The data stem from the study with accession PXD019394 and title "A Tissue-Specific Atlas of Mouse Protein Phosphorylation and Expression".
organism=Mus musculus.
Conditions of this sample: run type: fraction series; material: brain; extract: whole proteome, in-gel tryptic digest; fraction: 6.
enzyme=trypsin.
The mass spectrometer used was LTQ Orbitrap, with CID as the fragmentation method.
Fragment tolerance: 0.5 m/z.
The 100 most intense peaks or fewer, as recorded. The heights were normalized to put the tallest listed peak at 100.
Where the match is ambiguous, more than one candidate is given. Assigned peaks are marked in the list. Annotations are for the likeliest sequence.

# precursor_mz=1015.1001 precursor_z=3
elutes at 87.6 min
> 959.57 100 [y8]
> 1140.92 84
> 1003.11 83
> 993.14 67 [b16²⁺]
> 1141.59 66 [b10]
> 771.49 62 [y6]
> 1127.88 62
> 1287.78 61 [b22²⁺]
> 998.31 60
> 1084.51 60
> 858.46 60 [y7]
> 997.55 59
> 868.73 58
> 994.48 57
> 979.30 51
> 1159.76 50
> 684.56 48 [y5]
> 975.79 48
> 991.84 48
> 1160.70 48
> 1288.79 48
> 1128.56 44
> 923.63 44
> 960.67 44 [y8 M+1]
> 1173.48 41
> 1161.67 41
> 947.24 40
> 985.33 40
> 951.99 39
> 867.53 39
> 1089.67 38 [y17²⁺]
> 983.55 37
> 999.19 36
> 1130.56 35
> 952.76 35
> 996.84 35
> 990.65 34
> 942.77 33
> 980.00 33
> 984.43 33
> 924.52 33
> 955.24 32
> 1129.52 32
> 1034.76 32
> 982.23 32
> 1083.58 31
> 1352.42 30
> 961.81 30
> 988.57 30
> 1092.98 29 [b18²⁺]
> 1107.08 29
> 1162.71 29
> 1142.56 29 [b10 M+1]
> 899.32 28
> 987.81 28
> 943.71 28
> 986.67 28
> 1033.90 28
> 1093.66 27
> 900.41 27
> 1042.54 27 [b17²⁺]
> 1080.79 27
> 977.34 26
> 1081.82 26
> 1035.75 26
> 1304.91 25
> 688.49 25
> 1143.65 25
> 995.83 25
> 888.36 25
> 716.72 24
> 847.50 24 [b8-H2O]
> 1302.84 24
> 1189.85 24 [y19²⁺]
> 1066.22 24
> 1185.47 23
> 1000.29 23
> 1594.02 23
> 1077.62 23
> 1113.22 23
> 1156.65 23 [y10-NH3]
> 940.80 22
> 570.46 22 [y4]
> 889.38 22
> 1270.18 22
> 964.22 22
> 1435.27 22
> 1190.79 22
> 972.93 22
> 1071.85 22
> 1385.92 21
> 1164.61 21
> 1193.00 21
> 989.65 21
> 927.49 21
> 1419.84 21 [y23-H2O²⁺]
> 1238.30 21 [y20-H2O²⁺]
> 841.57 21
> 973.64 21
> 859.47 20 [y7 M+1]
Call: SVSFEDSLFEEC[Carbamidomethyl]YFEDVTSSNTFFR as its M+1 isotope (0.70)
Precursor neutral mass: 3042.278 Da (M+1 peak)